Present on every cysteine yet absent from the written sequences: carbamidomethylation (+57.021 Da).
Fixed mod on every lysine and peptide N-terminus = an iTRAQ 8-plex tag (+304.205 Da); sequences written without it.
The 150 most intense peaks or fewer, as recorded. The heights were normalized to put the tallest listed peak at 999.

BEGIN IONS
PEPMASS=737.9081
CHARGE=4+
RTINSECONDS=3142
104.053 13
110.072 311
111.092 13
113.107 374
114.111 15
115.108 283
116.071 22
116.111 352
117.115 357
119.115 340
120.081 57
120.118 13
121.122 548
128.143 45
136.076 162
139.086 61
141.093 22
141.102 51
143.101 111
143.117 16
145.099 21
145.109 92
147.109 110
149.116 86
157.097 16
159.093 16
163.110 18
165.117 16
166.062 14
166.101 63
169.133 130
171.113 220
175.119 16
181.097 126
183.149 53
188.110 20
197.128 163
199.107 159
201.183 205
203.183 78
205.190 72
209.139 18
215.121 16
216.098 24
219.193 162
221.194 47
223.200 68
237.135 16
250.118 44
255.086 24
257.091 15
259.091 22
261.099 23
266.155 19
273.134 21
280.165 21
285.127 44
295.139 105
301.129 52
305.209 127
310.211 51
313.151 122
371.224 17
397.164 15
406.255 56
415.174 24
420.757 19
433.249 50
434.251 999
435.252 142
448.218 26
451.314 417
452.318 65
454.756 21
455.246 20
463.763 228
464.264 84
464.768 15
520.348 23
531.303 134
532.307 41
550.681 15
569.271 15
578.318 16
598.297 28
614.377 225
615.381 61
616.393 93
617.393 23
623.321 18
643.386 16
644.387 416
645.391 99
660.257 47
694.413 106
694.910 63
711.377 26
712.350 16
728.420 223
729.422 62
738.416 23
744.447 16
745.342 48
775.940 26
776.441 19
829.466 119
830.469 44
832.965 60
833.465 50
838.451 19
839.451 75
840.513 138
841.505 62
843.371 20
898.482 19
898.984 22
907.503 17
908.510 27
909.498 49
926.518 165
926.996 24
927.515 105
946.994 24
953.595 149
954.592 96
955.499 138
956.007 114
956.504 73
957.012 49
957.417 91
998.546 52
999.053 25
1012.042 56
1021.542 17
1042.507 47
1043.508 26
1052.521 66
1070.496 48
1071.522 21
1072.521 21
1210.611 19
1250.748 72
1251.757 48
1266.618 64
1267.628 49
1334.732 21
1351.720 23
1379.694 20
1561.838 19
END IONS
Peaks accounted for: M immonium 104.05 | H immonium 110.07 | reporter ion 113.11 | reporter ion 114.11 | reporter ion 115.11 | reporter ion 116.11 | reporter ion 117.12 | reporter ion 119.12 | reporter ion 120.12 | reporter ion 121.12 | Y immonium 136.08 | internal GI-CO 143.12 | internal PV-CO 169.13 | internal GI 171.11 | internal PT-H2O 181.10 | internal PV 197.13 | internal PT 199.11 | internal VH-CO 209.14 | internal TN 216.10 | internal VH 237.14 | internal HY-CO 273.13 | internal HY 301.13 | intact tag 305.21 | internal IPV 310.21 | a1 406.26 | b1 434.25 | b1 13C 435.25 | y1 451.31 | y1 13C 452.32 | y5-H2O²⁺ 454.76 | y5-NH3²⁺ 455.25 | y5²⁺ 463.76 | y5²⁺ 13C 464.26 | y5²⁺ 13C2 464.77 | internal PIPVL 520.35 | b2 531.30 | b2 13C 532.31 | internal PTVHY 598.30 | y2 614.38 | y2 13C 615.38 | a3 616.39 | internal PIPVLP 617.39 | b3 644.39 | b3 13C 645.39 | b10²⁺ 694.41 | b10²⁺ 13C 694.91 | y3 728.42 | y3 13C 729.42 | b11²⁺ 775.94 | b11²⁺ 13C 776.44 | y4 829.47 | y4 13C 830.47 | b12²⁺ 832.97 | b12²⁺ 13C 833.47 | b5 840.51 | b13²⁺ 898.48 | b13²⁺ 13C 898.98 | y5-H2O 908.51 | y5-NH3 909.50 | y5 926.52 | b14²⁺ 927.00 | y5 13C 927.52 | b15-NH3²⁺ 946.99 | b6 953.60 | b6 13C 954.59 | b15²⁺ 955.50 | b15²⁺ 13C 956.01 | b15²⁺ 13C2 956.50 | b15²⁺ 13C3 957.01 | b16²⁺ 1012.04 | b9 1250.75 | b9 13C 1251.76
What it could be: {"EPIPVLPTVHYNMGGIPTNYK": 0.99}
Modified residues: only the fixed ones
Elemental formula: C122[13C]14H214N32[15N]2O36S
Calculated monoisotopic mass: 2947.6091 Da
Mass error: -2.0 ppm
Bonds covered: 17 of 20
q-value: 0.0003
Measured neutral mass: 2947.603 Da
Stretches of unproven order: P4-V5, P7-V9

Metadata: Proteins were proteolysed with trypsin. These spectra were measured on Q Exactive.